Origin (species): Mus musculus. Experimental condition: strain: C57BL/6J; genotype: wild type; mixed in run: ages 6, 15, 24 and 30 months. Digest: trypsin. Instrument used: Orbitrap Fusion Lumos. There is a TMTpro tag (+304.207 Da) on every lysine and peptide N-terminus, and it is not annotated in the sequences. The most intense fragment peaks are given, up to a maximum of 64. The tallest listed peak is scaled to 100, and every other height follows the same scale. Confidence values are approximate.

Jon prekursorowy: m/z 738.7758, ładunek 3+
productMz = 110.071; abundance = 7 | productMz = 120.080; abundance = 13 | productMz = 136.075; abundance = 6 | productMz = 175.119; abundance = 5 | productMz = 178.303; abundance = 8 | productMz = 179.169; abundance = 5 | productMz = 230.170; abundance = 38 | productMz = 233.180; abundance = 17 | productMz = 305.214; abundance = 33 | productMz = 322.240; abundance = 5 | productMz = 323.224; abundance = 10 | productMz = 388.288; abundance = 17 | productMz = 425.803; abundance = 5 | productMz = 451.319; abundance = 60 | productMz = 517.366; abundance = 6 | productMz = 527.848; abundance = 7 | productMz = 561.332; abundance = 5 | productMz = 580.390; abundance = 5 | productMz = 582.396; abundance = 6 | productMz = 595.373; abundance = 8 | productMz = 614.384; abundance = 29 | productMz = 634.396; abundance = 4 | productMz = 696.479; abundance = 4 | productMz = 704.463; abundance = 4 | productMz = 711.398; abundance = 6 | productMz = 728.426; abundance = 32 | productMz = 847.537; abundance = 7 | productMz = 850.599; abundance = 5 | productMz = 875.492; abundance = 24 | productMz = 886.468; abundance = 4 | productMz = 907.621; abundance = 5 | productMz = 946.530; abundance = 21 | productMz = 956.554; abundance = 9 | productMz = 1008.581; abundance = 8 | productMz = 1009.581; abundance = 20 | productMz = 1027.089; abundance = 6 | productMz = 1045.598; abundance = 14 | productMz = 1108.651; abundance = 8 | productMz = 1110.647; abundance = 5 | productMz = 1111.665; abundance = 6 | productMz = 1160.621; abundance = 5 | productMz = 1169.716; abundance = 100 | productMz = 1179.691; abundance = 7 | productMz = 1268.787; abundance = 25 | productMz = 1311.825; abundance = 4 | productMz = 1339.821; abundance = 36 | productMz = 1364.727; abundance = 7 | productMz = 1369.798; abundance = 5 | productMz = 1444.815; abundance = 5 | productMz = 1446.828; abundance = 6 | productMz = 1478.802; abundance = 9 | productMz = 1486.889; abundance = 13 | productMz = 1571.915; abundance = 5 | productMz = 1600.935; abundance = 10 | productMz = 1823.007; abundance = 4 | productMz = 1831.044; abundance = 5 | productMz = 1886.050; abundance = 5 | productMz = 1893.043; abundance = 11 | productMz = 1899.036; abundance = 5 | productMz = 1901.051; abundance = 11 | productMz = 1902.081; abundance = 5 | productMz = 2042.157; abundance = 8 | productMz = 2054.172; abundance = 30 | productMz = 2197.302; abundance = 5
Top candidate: KLGFDVAFNYK - 99%
Modifications: only the fixed ones; Molecular formula: C87[13C]21H167N17[15N]6O25; Monoisotopic mass: 2213.3030 Da; Error: +1.2 ppm; Intensity explained: 56%; Measured neutral mass: 2213.306 Da
Peak labels:
mz,ion
120.080,Imm-F
136.075,Imm-Y
305.214,cleaved tag
425.803,b2^2
451.319,y1
527.848,b4^2
614.384,y2
711.398,y3-NH3
728.426,y3
850.599,b2
875.492,y4
907.621,b3
946.530,y5
1045.598,y6
1160.621,y7
1169.716,b5
1268.787,b6
1311.825,a7
1339.821,b7
1364.727,y9
1486.889,b8
1600.935,b9